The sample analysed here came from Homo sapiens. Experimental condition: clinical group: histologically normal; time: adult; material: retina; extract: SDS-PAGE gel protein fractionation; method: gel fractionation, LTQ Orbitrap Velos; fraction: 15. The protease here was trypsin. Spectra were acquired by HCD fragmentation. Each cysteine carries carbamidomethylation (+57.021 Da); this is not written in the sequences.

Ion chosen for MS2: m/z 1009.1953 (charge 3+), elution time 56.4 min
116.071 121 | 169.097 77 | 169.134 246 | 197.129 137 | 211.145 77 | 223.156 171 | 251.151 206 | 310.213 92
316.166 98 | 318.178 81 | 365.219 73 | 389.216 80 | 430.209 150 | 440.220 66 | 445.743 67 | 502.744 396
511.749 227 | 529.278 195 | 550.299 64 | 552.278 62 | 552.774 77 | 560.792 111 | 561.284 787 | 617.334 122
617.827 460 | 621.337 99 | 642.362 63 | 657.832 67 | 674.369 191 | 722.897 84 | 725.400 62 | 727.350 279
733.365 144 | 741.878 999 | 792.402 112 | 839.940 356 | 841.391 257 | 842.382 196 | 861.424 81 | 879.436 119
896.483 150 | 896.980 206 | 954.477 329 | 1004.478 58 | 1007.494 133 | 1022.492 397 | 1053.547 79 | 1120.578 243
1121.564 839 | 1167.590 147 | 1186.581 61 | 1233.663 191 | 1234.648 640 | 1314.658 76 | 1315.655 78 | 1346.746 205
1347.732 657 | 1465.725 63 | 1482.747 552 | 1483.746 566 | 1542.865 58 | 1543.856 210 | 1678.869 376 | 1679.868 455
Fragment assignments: 169.097 PA internal, 169.134 PV-CO internal, 197.129 PV internal, 211.145 LP internal, 223.156 a2, 251.151 b2, 310.213 LPV internal, 316.166 PAF internal, 318.178 y3, 365.219 PVPA internal, 389.216 y4, 430.209 PAFN internal, 529.278 PAFNV internal, 552.278 b11-H2O^2, 552.774 b11-NH3^2, 561.284 b11^2, 617.827 b12^2, 642.362 PAFNVI internal, 657.832 y13^2, 674.369 b13^2, 722.897 b14^2, 727.350 y8, 733.365 y15-NH3^2, 741.878 y15^2, 839.940 y17^2, 841.391 y9, 896.483 y18^2, 896.980 y18^2+i, 954.477 y10, 1053.547 y11, 1121.564 b11, 1167.590 y12, 1234.648 b12, 1314.658 y13, 1315.655 y13+i, 1347.732 b13, 1465.725 y15-NH3, 1482.747 y15, 1483.746 y15+i, 1543.856 b15, 1678.869 y17, 1679.868 y17+i
Shortlist:
- HIAQ[Deamidated]LAGNSDLILPVPAFNVINGGSHAGNK, probability 0.55
- HIAQLAGN[Deamidated]SDLILPVPAFNVINGGSHAGNK, probability 0.30
The fragments leave the site open.
Organism: Homo sapiens; Precursor neutral mass: 3024.564 Da